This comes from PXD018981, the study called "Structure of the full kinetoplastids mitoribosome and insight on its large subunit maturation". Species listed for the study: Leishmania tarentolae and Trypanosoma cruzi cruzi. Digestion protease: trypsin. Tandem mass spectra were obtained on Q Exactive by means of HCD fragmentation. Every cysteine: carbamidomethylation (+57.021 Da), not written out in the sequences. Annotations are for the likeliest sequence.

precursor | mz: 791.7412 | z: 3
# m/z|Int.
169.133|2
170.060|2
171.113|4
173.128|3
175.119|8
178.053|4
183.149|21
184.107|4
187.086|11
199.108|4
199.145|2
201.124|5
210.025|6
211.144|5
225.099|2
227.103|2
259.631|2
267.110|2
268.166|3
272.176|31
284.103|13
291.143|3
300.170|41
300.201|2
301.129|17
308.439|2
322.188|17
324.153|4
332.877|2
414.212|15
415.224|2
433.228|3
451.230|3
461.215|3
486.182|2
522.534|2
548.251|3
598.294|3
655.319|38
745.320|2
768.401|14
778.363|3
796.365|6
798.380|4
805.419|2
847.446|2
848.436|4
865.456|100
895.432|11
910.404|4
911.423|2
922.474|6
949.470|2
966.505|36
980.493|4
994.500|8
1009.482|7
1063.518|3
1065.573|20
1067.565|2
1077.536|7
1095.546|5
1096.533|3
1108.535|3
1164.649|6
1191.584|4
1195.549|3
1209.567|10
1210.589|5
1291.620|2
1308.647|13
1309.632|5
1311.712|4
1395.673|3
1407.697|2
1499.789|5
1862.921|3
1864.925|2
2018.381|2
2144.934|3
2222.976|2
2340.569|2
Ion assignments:
- 175.119: y1
- 322.188: y2
- 451.230: y3
- 598.294: y4
- 655.319: y5
- 768.401: y6
- 865.456: y7
- 433.228: y7(2+)
- 966.505: y8
- 1065.573: y9
- 1164.649: y10
- 1311.712: y11
- 1499.789: y13
- 1862.921: y16
- 980.493: y17(2+)
- 300.170: b2
- 414.212: b3
- 1209.567: b10
- 1308.647: b11
- 1407.697: b12
- 291.143: y4-NH3(2+)
- 847.446: y7-H2O
- 848.436: y7-NH3
- 949.470: y8-NH3
- 1291.620: b11-NH3
- 272.176: a2
- 171.113: int IG
- 173.128: int VT-CO
- 183.149: int PI-CO
- 199.108: int TP
- 199.145: int VV
- 201.124: int VT
- 211.144: int PI
- 225.099: int HS
- 227.103: int PE
- 267.110: int EH
- 268.166: int PIG
- 301.129: int WN
- 324.153: int PPE
- 461.215: int PPEH
Call: IWNPPEHSTFVVTPIGFEFR 98%
Modifications: none | Chemical formula: C114H161N27O29 | Error: +2.7 ppm | Share of listed intensity explained: 73% | Cleavages seen: 15 of 19 | Protein: Uncharacterized protein (LtaPh_2501300, A0A640KIQ6) | Location: 217-236 | Observed mass: 2372.202 Da